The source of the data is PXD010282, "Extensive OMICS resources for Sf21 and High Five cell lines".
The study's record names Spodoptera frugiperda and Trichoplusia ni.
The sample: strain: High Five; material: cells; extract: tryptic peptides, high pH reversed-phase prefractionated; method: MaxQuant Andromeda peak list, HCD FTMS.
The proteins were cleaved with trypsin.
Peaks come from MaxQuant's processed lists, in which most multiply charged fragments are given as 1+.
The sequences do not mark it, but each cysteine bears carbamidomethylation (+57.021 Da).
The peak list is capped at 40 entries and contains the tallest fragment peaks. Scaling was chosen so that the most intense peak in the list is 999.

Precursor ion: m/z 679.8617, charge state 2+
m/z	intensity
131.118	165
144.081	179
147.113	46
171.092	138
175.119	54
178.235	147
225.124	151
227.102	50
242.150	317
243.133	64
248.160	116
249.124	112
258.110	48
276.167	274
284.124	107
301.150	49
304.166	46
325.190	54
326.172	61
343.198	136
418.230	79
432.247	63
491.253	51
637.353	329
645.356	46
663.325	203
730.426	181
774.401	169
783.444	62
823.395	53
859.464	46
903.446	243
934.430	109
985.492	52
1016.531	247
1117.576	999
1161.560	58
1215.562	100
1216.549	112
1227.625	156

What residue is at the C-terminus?
The residue is lysine (K).

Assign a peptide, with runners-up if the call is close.
IQTLEEQVAEAK (confidence 0.99)

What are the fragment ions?
147.113  y_1
225.124  b_2-NH3
242.150  b_2
243.133  internal LE
258.110  internal EQ
325.190  b_3-H2O
326.172  b_3-NH3
343.198  b_3
418.230  y_4
645.356  y_6
774.401  y_7
903.446  y_8
1016.531  y_9
1117.576  y_10
1227.625  y_11-H2O

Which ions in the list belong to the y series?
y1, y4, y6, y7, y8, y9 and y10.

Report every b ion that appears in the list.
b2 and b3.

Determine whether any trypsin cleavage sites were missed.
None present.